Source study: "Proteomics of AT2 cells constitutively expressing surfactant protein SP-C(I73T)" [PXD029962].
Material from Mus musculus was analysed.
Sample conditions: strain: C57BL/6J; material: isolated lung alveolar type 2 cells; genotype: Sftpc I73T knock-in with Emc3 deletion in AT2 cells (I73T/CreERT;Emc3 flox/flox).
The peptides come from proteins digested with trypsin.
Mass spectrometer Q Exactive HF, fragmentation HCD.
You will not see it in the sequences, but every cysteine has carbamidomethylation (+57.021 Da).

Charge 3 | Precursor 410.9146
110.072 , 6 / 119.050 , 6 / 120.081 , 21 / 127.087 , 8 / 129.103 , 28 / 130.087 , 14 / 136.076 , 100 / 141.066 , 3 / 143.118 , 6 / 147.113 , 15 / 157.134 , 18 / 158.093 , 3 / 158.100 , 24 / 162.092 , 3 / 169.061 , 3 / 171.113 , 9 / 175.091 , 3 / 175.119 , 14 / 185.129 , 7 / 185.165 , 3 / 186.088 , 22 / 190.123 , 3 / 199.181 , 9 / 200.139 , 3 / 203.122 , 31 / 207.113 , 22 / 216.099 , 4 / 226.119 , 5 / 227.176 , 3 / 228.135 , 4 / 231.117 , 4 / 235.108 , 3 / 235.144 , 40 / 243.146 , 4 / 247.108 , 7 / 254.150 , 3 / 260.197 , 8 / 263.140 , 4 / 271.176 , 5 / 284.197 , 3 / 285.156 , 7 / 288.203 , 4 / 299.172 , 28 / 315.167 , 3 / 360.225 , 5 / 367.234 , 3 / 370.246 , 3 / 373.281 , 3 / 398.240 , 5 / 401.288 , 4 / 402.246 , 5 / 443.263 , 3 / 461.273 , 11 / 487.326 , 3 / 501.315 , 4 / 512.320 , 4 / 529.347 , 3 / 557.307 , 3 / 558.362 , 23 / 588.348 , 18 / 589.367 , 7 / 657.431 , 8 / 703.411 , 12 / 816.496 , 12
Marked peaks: 129.103 is y1-H2O | 130.087 is y1-NH3 | 147.113 is y1 | 203.122 is a2 | 231.117 is b2 | 360.225 is y3 | 367.234 is y10^3 | 443.263 is y4-H2O | 461.273 is y4 | 589.367 is y5 | 703.411 is y6 | 816.496 is y7
Likeliest peptide: MVALLNKTNVK [99%]
Error: +4.4 ppm; Explained intensity: 22%; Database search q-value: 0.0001; Order not fixed by the main ion series: A3-L4, N9-V10